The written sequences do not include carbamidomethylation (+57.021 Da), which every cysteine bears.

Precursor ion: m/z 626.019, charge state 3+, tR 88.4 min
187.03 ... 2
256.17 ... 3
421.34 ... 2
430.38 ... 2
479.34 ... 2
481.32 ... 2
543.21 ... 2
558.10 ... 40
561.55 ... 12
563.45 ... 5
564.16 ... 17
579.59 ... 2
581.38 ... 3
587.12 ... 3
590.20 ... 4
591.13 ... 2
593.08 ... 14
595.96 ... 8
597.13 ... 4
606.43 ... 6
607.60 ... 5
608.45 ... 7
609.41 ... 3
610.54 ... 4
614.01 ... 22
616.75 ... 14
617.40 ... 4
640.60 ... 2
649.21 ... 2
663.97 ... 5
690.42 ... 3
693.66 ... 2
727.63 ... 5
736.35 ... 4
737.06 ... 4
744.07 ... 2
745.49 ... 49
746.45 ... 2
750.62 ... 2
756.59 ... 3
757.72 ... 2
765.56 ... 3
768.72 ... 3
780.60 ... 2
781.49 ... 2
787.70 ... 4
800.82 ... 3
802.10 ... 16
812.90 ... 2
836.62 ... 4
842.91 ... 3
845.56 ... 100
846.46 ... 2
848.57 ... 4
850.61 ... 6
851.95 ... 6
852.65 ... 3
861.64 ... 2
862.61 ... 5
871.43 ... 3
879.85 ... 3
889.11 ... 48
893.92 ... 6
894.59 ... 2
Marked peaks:
862.61  y7
481.32  y8²⁺
606.43  y10²⁺
663.97  y11²⁺
745.49  y12²⁺
802.10  y13²⁺
845.56  y14²⁺
564.16  y14³⁺
889.11  y15²⁺
593.08  y15³⁺
861.64  b15²⁺
558.10  y14-H2O³⁺
256.17  b3-H2O
Peptide candidates:
* VSSIYDHLVK[Label:13C(6)15N(2)]EESLIK[Label:13C(6)15N(2)] (prob. 99%)
Share of listed intensity explained: 60%
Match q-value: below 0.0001
Measured neutral mass: 1875.035 Da

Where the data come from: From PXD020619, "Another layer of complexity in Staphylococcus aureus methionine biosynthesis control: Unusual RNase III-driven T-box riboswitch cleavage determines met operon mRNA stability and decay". The specimen is from Staphylococcus aureus subsp. aureus str. Newman. Proteolysis was carried out with trypsin. The technique used to fragment the peptides was CID. Fragment masses are of low resolution, good to about 0.5 m/z.